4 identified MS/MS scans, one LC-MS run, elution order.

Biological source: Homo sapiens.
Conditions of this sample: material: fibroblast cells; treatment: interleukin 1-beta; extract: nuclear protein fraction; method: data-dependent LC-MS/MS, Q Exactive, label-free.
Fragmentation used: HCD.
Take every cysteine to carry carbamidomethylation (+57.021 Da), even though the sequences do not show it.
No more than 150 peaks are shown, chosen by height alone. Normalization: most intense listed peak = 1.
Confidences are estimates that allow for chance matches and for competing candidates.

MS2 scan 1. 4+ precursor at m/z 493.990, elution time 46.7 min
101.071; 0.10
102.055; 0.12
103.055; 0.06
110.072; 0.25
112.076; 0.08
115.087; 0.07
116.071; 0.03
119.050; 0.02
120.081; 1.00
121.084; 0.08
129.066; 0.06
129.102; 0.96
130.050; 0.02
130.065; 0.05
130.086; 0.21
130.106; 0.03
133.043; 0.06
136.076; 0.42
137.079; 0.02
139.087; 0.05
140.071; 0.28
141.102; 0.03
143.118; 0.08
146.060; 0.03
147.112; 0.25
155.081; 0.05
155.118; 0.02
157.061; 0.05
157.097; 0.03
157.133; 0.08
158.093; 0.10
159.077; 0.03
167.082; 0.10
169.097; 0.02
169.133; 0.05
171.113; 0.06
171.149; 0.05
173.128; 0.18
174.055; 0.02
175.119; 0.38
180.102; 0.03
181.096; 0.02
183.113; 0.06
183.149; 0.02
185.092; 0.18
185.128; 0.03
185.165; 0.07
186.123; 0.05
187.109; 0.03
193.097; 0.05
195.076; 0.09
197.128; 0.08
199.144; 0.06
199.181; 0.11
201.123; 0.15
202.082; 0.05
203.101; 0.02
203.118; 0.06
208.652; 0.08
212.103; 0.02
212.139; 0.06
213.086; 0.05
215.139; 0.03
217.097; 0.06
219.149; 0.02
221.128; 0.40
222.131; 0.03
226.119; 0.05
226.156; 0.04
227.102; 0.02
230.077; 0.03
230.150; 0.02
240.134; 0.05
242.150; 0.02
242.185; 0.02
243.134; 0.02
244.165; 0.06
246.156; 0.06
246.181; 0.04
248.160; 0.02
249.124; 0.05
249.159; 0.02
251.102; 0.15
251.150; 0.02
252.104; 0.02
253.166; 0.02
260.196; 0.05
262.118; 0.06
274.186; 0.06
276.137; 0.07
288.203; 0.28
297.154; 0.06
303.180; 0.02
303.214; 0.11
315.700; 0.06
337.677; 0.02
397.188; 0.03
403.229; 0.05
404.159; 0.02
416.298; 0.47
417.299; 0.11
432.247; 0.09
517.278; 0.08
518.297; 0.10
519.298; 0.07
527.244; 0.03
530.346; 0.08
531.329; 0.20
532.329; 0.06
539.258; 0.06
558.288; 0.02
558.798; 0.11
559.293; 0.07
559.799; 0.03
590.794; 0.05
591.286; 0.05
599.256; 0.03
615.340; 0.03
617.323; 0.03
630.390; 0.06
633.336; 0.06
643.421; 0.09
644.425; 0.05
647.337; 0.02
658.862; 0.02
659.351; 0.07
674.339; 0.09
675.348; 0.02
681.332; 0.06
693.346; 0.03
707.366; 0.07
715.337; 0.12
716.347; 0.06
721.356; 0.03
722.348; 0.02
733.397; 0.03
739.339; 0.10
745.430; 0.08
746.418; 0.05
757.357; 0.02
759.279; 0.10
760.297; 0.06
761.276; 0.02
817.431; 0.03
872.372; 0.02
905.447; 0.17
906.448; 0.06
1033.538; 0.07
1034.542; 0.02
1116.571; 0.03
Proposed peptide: ETTFNSIM(ox)KCDVDIRK (prob. 0.99)
Peak assignments: {"102.055": "a1", "120.081": "imm(F)", "121.084": "imm(F) isotope", "129.102": "y1-H2O", "130.086": "y1-NH3", "133.043": "imm(C(cam))", "147.112": "y1", "203.101": "a2", "208.652": "y3++", "213.086": "b2-H2O", "303.214": "y2", "315.700": "y5++", "404.159": "int KCD", "416.298": "y3", "417.299": "y3 isotope", "517.278": "y8++", "531.329": "y4", "532.329": "y4 isotope", "558.798": "y9-CH4SO++", "590.794": "y9++", "615.340": "y10-CH4SO++", "630.390": "y5", "647.337": "y10++", "745.430": "y6", "905.447": "y7", "906.448": "y7 isotope", "1033.538": "y8", "1034.542": "y8 isotope"}

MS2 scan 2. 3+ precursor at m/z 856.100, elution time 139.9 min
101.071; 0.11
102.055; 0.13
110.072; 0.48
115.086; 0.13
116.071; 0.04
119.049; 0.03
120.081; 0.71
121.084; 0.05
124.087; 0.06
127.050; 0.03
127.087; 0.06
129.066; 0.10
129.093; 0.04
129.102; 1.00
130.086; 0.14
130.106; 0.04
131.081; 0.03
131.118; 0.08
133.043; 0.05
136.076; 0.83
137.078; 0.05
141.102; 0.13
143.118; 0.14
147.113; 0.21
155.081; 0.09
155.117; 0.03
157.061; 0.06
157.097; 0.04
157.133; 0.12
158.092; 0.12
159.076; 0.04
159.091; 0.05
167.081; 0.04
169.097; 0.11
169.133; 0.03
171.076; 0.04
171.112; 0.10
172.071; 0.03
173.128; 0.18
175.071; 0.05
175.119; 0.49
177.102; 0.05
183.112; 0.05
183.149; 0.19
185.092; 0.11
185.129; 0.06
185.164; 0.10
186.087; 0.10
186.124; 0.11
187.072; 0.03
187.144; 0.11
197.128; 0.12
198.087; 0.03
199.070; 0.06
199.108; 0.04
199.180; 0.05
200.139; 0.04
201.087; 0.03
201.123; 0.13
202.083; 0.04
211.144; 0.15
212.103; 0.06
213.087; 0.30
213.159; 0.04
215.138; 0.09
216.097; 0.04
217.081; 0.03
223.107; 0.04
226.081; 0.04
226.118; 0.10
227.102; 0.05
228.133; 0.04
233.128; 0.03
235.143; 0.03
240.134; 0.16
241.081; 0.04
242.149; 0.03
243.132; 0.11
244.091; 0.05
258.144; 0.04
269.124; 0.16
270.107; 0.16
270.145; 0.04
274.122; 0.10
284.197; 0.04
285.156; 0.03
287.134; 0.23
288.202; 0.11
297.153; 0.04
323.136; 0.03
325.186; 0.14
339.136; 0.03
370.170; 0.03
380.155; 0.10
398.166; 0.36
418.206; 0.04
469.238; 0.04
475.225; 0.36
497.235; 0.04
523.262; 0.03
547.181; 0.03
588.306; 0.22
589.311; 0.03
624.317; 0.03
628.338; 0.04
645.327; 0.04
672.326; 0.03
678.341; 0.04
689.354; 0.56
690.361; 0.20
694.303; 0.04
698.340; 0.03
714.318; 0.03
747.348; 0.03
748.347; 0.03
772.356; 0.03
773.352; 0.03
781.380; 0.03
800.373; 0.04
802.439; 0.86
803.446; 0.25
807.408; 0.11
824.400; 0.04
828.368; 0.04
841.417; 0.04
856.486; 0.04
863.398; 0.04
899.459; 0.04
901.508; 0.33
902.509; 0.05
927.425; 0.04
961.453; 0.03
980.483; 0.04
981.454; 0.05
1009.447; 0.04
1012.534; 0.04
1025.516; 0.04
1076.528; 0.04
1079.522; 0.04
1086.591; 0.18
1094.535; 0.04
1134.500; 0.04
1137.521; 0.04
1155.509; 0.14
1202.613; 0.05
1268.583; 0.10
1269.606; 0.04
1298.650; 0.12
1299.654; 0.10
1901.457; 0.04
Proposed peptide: ASSSSVEKSYELPDGQVITIGNER (prob. 0.90)
Species: Homo sapiens
Peak assignments: {"101.071": "imm(Q)", "102.055": "imm(E)", "131.081": "a2", "136.076": "imm(Y)", "137.078": "imm(Y) isotope", "158.092": "y1-NH3", "159.076": "b2", "175.119": "y1", "270.107": "int PDG", "285.156": "int GQV", "287.134": "y2-NH3", "398.166": "int PDGQ", "418.206": "y3", "475.225": "y4", "497.235": "int PDGQV", "588.306": "y5", "589.311": "y5 isotope", "672.326": "y6-NH3", "689.354": "y6", "690.361": "y6 isotope", "802.439": "y7", "803.446": "y7 isotope", "863.398": "b9", "901.508": "y8", "902.509": "y8 isotope", "981.454": "b19-NH3++", "1009.447": "b10-NH3", "1012.534": "y9-NH3", "1086.591": "y10", "1137.521": "b11-H2O", "1155.509": "b11", "1268.583": "b12", "1298.650": "y12", "1299.654": "y12 isotope"}

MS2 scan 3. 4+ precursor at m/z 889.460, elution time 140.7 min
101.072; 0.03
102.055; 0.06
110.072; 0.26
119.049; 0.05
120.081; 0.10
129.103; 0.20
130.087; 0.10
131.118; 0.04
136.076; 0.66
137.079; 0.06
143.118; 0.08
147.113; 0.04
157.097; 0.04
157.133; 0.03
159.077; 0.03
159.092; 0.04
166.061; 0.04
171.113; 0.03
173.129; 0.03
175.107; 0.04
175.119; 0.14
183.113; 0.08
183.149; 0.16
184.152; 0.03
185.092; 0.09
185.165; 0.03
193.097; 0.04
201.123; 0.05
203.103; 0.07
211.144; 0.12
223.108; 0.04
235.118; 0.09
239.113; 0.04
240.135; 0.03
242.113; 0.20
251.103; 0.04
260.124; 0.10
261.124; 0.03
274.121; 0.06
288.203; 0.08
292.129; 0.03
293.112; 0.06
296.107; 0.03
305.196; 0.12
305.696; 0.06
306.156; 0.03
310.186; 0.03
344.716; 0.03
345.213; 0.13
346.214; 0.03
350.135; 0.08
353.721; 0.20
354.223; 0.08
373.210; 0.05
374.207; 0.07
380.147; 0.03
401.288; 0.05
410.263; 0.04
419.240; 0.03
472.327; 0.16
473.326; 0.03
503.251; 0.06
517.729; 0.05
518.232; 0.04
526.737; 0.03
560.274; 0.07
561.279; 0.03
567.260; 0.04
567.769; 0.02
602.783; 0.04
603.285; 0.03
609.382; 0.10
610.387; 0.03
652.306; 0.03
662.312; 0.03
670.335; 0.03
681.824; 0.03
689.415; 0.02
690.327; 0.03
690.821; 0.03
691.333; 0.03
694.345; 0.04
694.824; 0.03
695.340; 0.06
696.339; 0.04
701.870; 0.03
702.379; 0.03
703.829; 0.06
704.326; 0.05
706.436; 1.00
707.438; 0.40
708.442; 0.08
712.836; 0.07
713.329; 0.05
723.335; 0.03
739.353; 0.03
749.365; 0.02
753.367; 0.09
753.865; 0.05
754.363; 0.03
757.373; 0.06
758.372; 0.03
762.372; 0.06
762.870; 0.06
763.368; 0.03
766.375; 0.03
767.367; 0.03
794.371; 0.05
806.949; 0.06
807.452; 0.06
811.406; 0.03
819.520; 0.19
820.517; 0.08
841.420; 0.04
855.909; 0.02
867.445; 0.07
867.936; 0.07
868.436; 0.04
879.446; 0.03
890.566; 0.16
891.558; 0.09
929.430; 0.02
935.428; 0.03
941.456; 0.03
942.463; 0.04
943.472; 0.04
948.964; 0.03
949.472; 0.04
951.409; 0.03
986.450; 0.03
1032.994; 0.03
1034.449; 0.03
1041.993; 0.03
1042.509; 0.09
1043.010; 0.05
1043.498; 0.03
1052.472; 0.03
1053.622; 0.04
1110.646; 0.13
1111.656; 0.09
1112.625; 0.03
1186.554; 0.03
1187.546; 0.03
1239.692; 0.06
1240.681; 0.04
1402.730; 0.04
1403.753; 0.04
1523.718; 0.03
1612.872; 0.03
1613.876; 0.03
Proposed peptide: ASGRTTGIVMDSGDGVTHTVPIYEGYALPHAILR (prob. 0.90)
Peak assignments: {"102.055": "imm(E)", "110.072": "imm(H)", "129.103": "int GV-CO", "136.076": "imm(Y)", "137.079": "imm(Y) isotope", "143.118": "int GI-CO", "157.097": "int GV", "159.077": "b2", "171.113": "int GI", "173.129": "int VT-CO", "175.107": "int TT-CO", "175.119": "y1", "183.113": "int VT-H2O", "183.149": "int PI-CO", "184.152": "int PI-CO isotope", "185.092": "int TT-H2O", "201.123": "int VT", "203.103": "int TT", "211.144": "int PI", "235.118": "int PH", "239.113": "int TH", "242.113": "int TTG-H2O", "260.124": "int TTG", "288.203": "y2", "292.129": "int GYA", "293.112": "int YE", "305.196": "y5++", "305.696": "y5++ isotope", "306.156": "int PHA", "345.213": "y6-NH3++", "350.135": "int YEG", "353.721": "y6++", "354.223": "y6++ isotope", "373.210": "int TTGI", "374.207": "int PIY", "401.288": "y3", "410.263": "y7++", "419.240": "int ALPH", "472.327": "y4", "473.326": "y4 isotope", "503.251": "int PIYE", "560.274": "int PIYEG", "561.279": "int PIYEG isotope", "609.382": "y5", "610.387": "y5 isotope", "689.415": "y6-NH3", "701.870": "y12++", "706.436": "y6", "707.438": "y6 isotope", "708.442": "y6 2nd isotope", "723.335": "int PIYEGY", "794.371": "b17-H2O++", "806.949": "y14++", "807.452": "y14++ isotope", "819.520": "y7", "820.517": "y7 isotope", "1053.622": "y9", "1110.646": "y10", "1111.656": "y10 isotope", "1239.692": "y11", "1612.872": "y14", "1613.876": "y14 isotope"}

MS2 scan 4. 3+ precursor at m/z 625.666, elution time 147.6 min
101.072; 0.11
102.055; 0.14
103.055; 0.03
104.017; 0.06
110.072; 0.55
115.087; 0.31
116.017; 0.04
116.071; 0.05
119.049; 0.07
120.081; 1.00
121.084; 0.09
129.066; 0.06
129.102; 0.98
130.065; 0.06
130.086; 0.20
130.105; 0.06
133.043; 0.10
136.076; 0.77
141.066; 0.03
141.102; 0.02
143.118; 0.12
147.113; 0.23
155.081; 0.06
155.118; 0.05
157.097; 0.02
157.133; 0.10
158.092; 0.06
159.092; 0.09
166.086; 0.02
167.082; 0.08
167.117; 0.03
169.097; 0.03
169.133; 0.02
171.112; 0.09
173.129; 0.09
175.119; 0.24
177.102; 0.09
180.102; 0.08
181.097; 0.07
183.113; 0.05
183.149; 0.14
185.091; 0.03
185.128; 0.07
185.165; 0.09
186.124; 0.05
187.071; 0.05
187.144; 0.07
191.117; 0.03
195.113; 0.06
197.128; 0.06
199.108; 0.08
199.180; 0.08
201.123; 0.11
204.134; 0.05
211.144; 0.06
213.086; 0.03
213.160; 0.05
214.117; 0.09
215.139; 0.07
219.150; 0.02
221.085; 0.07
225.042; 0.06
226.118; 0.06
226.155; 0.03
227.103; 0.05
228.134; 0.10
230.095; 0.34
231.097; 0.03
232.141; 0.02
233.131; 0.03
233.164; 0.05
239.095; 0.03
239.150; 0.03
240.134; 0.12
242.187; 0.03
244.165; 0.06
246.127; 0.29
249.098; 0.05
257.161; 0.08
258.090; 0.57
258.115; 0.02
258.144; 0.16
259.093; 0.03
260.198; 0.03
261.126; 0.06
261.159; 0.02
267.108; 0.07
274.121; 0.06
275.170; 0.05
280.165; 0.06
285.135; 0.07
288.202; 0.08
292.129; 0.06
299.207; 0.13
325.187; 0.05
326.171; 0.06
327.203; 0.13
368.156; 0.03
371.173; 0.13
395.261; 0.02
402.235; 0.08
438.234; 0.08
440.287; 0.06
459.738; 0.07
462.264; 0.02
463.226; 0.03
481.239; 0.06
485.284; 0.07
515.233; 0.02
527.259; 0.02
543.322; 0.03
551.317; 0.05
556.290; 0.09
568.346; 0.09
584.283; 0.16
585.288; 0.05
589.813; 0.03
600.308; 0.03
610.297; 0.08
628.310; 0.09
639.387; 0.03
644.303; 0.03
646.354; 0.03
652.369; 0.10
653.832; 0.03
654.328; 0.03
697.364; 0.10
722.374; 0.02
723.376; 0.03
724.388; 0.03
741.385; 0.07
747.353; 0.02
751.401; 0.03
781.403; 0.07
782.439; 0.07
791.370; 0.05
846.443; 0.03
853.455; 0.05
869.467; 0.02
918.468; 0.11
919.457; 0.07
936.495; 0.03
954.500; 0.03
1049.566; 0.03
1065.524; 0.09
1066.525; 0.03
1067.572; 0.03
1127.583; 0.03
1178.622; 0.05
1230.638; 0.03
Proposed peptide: (ac)-QSIGGVILFHETLYQK (prob. 0.90)
Species: Homo sapiens
Peak assignments: {"101.072": "imm(Q)", "102.055": "imm(E)", "110.072": "imm(H)", "120.081": "imm(F)", "121.084": "imm(F) isotope", "129.102": "y1-H2O", "130.086": "y1-NH3", "130.105": "y1-H2O isotope", "136.076": "imm(Y)", "147.113": "y1", "214.117": "int GGV", "228.134": "int IGG", "257.161": "y2-H2O", "258.144": "y2-NH3", "275.170": "y2", "327.203": "int IGGV", "368.156": "int HET", "438.234": "y3", "459.738": "y7++", "481.239": "int HETL", "527.259": "int LFHE", "551.317": "y4", "589.813": "y9++", "646.354": "y10++", "652.369": "y5", "653.832": "b12-H2O++", "654.328": "b12-NH3++", "781.403": "y6", "918.468": "y7", "1065.524": "y8", "1066.525": "y8 isotope", "1178.622": "y9"}